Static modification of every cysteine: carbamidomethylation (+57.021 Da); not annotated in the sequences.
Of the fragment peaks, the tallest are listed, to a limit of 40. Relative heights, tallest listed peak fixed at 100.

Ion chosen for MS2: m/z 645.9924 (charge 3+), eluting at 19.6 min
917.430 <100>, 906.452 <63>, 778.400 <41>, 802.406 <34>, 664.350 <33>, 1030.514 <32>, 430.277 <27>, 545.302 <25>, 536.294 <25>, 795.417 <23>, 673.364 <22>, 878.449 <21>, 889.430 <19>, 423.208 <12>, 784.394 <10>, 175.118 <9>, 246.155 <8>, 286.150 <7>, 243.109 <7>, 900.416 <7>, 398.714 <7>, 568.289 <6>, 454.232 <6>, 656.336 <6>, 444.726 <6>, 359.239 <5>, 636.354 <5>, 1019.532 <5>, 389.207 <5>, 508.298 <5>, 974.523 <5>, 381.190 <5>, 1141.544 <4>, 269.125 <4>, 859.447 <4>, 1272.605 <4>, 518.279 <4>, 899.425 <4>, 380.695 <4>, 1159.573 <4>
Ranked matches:
- ERHLQNQIDEQDAIAR, 99%
Modifications: none
Theoretical neutral mass: 1934.9559 Da
Mass error: -0.2 ppm
Protein's organism: Sordaria macrospora
Stretches of unproven order: E1-R2
Assigned peaks:
| m/z | ion |
|---|---|
| 175.118 | y(1)+ |
| 243.109 | int. QN |
| 246.155 | y(2)+ |
| 269.125 | b(2)-NH3+ |
| 286.150 | b(2)+ |
| 359.239 | y(3)+ |
| 380.695 | b(6)-H2O++ |
| 381.190 | b(6)-NH3++ |
| 423.208 | b(3)+ |
| 430.277 | y(4)+ |
| 444.726 | b(7)-H2O++ |
| 508.298 | a(4)+ |
| 518.279 | b(4)-H2O+ |
| 536.294 | b(4)+ |
| 545.302 | y(5)+ |
| 636.354 | a(5)+ |
| 656.336 | y(6)-NH3+ |
| 664.350 | b(5)+ |
| 673.364 | y(6)+ |
| 778.400 | b(6)+ |
| 784.394 | y(7)-H2O+ |
| 802.406 | y(7)+ |
| 889.430 | b(7)-NH3+ |
| 899.425 | y(8)-H2O+ |
| 906.452 | b(7)+ |
| 917.430 | y(8)+ |
| 1019.532 | b(8)+ |
| 1030.514 | y(9)+ |
| 1141.544 | y(10)-NH3+ |
| 1272.605 | y(11)+ |

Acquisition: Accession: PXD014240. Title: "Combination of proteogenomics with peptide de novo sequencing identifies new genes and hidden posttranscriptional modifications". Organism(s): Sordaria macrospora. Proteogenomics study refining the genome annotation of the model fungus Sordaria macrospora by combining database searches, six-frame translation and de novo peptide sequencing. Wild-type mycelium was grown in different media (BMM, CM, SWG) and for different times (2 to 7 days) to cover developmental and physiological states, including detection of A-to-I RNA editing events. Proteins were subjected to digestion with trypsin.